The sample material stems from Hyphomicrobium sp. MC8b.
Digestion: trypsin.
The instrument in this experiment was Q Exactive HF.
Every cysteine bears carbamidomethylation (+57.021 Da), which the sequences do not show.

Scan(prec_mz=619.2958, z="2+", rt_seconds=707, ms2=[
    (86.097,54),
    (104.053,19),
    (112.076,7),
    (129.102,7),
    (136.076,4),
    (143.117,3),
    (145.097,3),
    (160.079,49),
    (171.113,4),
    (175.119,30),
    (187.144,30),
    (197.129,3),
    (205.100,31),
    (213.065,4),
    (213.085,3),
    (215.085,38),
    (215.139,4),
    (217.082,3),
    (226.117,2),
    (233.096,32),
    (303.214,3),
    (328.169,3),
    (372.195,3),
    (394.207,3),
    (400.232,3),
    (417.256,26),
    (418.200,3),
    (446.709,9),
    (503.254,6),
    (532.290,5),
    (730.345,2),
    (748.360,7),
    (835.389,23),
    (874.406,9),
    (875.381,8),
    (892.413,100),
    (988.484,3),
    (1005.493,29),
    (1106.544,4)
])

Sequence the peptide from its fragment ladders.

The precursor appears at m/z 619.2958 with charge 2+; its neutral mass is 1236.577 Da.

y series, C-terminal end first, starting from the mass of water plus a proton (19.018):
y1 175.119: +156.101 = R
y2 303.214: +128.095 = K
y3 417.256: +114.042 = N
y4 532.290: +115.034 = D
y6 748.360: +216.070 = possibly D + T, or E + S
y7 835.389: +87.029 = S
y8 892.413: +57.024 = G
y9 1005.493: +113.080 = L/I
y10 1106.544: +101.051 = T
Final y -> MH+: 131.04 = M

Putting the steps together: MTLGS[216.070]DNKR. This is not a full sequence. Any L could be I.

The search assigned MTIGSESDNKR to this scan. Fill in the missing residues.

- ES: calculated 216.075, observed 216.070
Calculated mass 1236.577 Da; observed 1236.577 Da.

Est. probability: 99%
Peak identities:
175.119: y1
303.214: y2
417.256: y3
532.290: y4
748.360: y6
835.389: y7
418.200: y7 2+
892.413: y8
446.709: y8 2+
1005.493: y9
503.254: y9 2+
1106.544: y10
233.096: b2
400.232: y3-NH3
730.345: y6-H2O
874.406: y8-H2O
875.381: y8-NH3
988.484: y9-NH3
215.085: b2-H2O
328.169: b3-H2O
205.100: a2
143.117: int. IG-CO
171.113: int. IG
187.144: int. TI-CO
197.129: int. TI-H2O
215.139: int. TI
217.082: int. SE
86.097: L/I immonium
104.053: M immonium